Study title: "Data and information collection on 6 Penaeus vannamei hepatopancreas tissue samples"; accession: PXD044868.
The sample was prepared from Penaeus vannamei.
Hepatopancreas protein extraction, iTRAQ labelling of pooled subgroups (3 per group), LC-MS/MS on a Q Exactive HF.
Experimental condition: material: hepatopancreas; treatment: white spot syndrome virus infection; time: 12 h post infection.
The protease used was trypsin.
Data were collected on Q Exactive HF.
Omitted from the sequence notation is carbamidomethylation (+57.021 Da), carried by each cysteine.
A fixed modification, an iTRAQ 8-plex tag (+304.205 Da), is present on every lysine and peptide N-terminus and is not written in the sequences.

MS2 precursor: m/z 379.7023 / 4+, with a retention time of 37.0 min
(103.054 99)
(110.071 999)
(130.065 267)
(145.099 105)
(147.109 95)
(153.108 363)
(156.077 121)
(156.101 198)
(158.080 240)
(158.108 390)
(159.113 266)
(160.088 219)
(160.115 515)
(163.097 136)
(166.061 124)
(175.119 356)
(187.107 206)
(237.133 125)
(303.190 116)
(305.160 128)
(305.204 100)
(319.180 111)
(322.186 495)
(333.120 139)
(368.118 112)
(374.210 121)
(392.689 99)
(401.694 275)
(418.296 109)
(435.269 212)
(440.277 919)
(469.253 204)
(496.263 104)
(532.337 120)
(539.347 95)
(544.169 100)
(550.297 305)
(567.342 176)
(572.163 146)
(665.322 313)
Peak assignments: y1 +R (175.12), y2 +F (322.19), y3 +I (435.27), y4 +D (550.30), y5 +N(deam) (665.32), y6^2 +H (401.69), y2-17 (305.16), y6-18^2 (392.69), int HN(deam)D (368.12), Imm-H (110.07)
Call: FYVHN(deam)DIFR
Assignment confidence: 0.99
Molecular formula: C65[13C]7H102N17[15N]O18; Mass error: -1.6 ppm; Matched intensity: 35%; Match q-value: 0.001; Organism: Penaeus vannamei; Neutral mass: 1514.780 Da